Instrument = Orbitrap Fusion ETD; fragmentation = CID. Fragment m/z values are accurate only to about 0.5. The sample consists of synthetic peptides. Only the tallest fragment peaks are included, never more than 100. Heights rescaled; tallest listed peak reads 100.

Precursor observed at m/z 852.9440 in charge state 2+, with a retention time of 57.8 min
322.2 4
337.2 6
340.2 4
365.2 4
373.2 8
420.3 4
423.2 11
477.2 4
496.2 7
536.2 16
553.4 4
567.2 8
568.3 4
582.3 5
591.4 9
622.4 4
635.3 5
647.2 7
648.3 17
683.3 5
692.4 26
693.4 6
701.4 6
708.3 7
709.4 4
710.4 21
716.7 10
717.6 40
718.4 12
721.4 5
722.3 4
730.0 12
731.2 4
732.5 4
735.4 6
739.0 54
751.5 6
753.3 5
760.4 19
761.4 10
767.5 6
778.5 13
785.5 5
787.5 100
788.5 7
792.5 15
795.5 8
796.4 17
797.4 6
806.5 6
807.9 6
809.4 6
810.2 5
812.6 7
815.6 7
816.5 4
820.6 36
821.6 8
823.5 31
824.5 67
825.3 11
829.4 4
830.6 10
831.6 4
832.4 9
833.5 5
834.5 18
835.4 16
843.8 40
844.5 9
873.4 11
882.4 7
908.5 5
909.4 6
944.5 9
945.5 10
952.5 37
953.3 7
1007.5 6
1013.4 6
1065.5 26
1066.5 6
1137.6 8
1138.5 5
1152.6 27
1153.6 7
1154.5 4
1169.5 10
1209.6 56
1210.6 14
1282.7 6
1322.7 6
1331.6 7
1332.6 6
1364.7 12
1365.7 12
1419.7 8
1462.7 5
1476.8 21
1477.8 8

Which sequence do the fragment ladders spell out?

For the precursor at m/z 852.9440 in charge state 2+, the neutral mass is 1703.873 Da.

y series, reading in from the C-terminus, initial value water plus a proton (19.018):
y2 322.2: +303.2 = a gap that may be F + R, or M(+15.99) + R (this step gives no order)
y3 423.2: +101.0 = T
y4 536.2: +113.0 = L/I
y5 635.3: +99.1 = V
y6 692.4: +57.1 = G
y7 823.5: +131.1 = M
y8 952.5: +129.0 = E
y9 1065.5: +113.0 = L/I
y10 1152.6: +87.1 = S
y11 1209.6: +57.0 = G
y12 1322.7: +113.1 = L/I
y13 1419.7: +97.0 = P
y14 1476.8: +57.1 = G
MH+ minus the last y ion: 228.1 = a gap that may be D + L/I, or E + V, or M + P, or N + N (this step gives no order)

b ladder, starting at 1.007 for a proton, read from the N-terminus:
b? 496.2: +495.2 = a gap that this step does not resolve
b? 553.4: +57.2 = G
b? 753.3: +199.9 = a gap that may be A + E, or L/I + S, or T + V (this step gives no order)
b? 882.4: +129.1 = E
b? 1013.4: +131.0 = M
b? 1169.5: +156.1 = a gap that may be R, or G + V (this step gives no order)
b? 1282.7: +113.2 = L/I
Last b ion to whole peptide (MH+, less water): 404.2 = a gap that this step does not resolve

From these steps alone: {228.1}GPLGSLEMGVLT{303.2}. L = Leu or Ile.

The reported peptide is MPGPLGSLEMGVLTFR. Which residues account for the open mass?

Gap 228.1 -> MP (228.093)
Gap 303.2 -> FR (303.170)
Whole peptide: calculated 1703.874 Da, measured 1703.873.

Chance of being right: 99%
Explained peaks: 787.5 (y15^2); 1209.6 (y11); 739.0 (y14^2); 843.8 (p-18^2); 952.5 (y8); 823.5 (y7); 1152.6 (y10); 692.4 (y6); 1065.5 (y9); 710.4 (y13^2); 1476.8 (y14); 536.2 (y4); 1210.6 (y11 13C); 778.5 (y15-18^2); 1365.7 (b14-18); 730.0 (y14-18^2); 423.2 (y3); 1169.5 (b12); 1419.7 (y13); 1477.8 (y14 13C); 953.3 (y8 13C); 882.4 (b9); 1153.6 (y10 13C); 496.2 (b5); 1066.5 (y9 13C); 693.4 (y6 13C); 1282.7 (b13); 1322.7 (y12); 735.4 (b8-18); 1013.4 (b10); 635.3 (y5); 753.3 (b8); 553.4 (b6); 365.2 (b4-18); 322.2 (y2); 622.4 (b7-18)